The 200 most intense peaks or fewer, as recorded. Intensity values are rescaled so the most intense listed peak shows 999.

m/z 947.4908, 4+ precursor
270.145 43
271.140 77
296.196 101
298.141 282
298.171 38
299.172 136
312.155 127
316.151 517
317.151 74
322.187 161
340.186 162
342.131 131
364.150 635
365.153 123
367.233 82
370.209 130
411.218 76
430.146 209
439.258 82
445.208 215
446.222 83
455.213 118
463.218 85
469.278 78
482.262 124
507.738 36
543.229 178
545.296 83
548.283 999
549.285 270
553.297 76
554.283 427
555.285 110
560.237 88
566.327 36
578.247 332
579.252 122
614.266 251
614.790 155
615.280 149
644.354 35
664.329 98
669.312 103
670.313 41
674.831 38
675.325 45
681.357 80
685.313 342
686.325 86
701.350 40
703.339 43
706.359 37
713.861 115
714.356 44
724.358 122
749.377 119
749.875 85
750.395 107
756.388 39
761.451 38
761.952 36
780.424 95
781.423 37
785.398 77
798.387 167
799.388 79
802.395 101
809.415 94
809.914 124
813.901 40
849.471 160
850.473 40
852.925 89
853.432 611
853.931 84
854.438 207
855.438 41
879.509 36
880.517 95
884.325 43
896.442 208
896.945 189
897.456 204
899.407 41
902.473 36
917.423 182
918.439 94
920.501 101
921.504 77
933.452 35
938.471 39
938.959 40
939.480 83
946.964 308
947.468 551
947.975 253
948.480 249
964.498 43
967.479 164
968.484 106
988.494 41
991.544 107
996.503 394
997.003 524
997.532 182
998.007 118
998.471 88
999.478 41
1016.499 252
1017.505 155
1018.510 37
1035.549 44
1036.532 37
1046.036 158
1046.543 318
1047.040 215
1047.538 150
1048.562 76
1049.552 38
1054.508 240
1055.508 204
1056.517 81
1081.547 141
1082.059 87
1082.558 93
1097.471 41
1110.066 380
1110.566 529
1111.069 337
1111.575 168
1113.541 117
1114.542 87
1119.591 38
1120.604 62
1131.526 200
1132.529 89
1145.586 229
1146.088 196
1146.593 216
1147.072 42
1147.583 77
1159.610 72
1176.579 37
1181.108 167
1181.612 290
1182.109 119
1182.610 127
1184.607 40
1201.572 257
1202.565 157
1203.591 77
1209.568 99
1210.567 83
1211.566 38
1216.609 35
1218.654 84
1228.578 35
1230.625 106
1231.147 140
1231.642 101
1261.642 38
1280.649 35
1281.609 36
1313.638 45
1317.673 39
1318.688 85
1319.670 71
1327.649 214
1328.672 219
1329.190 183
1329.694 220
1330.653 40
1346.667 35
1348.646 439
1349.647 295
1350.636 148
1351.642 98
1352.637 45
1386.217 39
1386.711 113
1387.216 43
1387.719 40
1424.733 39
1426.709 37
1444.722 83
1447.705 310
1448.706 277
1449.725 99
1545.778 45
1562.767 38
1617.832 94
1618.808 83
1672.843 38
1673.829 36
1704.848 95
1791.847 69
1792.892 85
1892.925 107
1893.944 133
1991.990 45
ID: DVTFDPELVDPVVAAGAVVTSSGIVFFSNPAHPEFR, confident
Modifications: none; Molecular formula: C174H260N42O53; Theoretical neutral mass: 3785.8941 Da; Precursor mass error: +10.6 ppm; Intensity explained: 62%; Bonds covered: 27 of 35; From protein: Sialidase-1 (NEU1, Q99519); Location: 306-341; Organism: Homo sapiens; Neutral mass: 3785.934 Da; Residues whose order the peaks leave open: D1-T3, P6-L8, G23-I24, A31-H32, P33-E34, F35-R36
Assigned peaks: 322.19 y2+, 548.28 y4+, 756.39 y6+, 853.43 y7+, 967.48 y8+, 1054.51 y9+, 1201.57 y10+, 1348.65 y11+, 674.83 y11++, 1447.71 y12+, 724.36 y12++, 1617.83 y14+, 809.42 y14++, 1704.85 y15+, 852.93 y15++, 896.44 y16++, 1892.93 y17+, 1991.99 y18+, 996.50 y18++, 1046.04 y19++, 1081.55 y20++, 1110.07 y21++, 1145.59 y22++, 1181.11 y23++, 1230.63 y24++, 1386.22 y27++, 316.15 b3+, 463.22 b4+, 578.25 b5+, 917.42 b8+, 1016.50 b9+, 1131.53 b10+, 1228.58 b11+, 1327.65 b12+, 1426.71 b13+, 1330.65 y11-H2O+, 938.47 y17-NH3++, 1319.67 y26-H2O++, 298.14 b3-H2O+, 445.21 b4-H2O+, 560.24 b5-H2O+, 899.41 b8-H2O+, 998.47 b9-H2O+, 988.49 a9+, 1893.94 precursor++, 271.14 internal AAGA, 296.20 internal PVV, 299.17 internal VAAG, 312.16 internal VDP, 340.19 internal PEL, 342.13 internal DPE, 364.15 internal TFD, 367.23 internal PVVA, 439.26 internal PELV, 455.21 internal DPEL, 554.28 internal PELVD, 317.15 b3+ isotope, 365.15 internal TFD isotope, 549.29 y4+ isotope, 555.29 internal PELVD isotope, 579.25 b5+ isotope, 809.91 y14++ isotope, 854.44 y7+ isotope, 855.44 y7+ 2nd isotope, 896.95 y16++ isotope, 968.48 y8+ isotope, 997.00 y18++ isotope, 999.48 b9-H2O+ isotope, 1017.51 b9+ isotope, 1018.51 b9+ 2nd isotope, 1046.54 y19++ isotope, 1047.04 y19++ 2nd isotope, 1047.54 y19++ 3rd isotope, 1055.51 y9+ isotope, 1056.52 y9+ 2nd isotope, 1110.57 y21++ isotope, 1111.07 y21++ 2nd isotope, 1111.58 y21++ 3rd isotope, 1132.53 b10+ isotope, 1146.09 y22++ isotope, 1146.59 y22++ 2nd isotope, 1181.61 y23++ isotope, 1182.11 y23++ 2nd isotope, 1182.61 y23++ 3rd isotope, 1202.57 y10+ isotope, 1349.65 y11+ isotope, 1386.71 y27++ isotope, 1387.22 y27++ 2nd isotope, 1387.72 y27++ 3rd isotope, 1448.71 y12+ isotope

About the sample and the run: The sample was obtained from Homo sapiens. Cleaved with trypsin. For these measurements the instrument was Q Exactive Plus and fragmentation was done by HCD.